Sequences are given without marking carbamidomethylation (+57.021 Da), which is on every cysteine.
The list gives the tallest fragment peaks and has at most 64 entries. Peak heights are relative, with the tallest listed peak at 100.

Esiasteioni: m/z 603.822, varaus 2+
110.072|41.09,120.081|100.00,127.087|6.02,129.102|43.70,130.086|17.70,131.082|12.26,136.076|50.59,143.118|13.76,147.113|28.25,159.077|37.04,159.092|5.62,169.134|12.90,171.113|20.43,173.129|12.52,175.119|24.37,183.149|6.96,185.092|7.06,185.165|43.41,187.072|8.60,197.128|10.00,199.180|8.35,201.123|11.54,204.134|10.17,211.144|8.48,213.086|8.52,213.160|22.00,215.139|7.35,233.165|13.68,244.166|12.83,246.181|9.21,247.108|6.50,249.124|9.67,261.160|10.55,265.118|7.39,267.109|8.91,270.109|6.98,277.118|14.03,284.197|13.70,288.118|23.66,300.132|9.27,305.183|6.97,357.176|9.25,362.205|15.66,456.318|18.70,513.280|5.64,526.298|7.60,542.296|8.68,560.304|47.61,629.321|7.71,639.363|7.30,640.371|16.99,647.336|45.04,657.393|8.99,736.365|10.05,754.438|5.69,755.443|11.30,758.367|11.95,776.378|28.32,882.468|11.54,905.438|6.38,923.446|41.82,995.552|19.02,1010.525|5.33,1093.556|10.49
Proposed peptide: LGIFESPTGTGK, probability 99%
Chemical formula: C54H87N13O18
Calculated monoisotopic mass: 1205.6292 Da
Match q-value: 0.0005
Ions assigned: imm(F) 120.081, y1-H2O 129.102, y1-NH3 130.086, a2 143.118, y1 147.113, b2 171.113, y2 204.134, b3 284.197, y3 305.183, internal PTGT 357.176, y4 362.205, b5-H2O 542.296, b5 560.304, b6 647.336, y8-H2O 758.367, y8 776.378, y9-H2O 905.438, y9 923.446, y11 1093.556

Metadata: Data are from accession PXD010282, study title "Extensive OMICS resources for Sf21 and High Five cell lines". The study covers Spodoptera frugiperda and Trichoplusia ni. Recorded for this sample: strain: Sf21; material: cells; extract: tryptic peptides, high pH reversed-phase prefractionated; method: MaxQuant Andromeda peak list, HCD FTMS. Cleavage enzyme: trypsin. Fragments with a clear isotope pattern were recalculated as singly charged ions.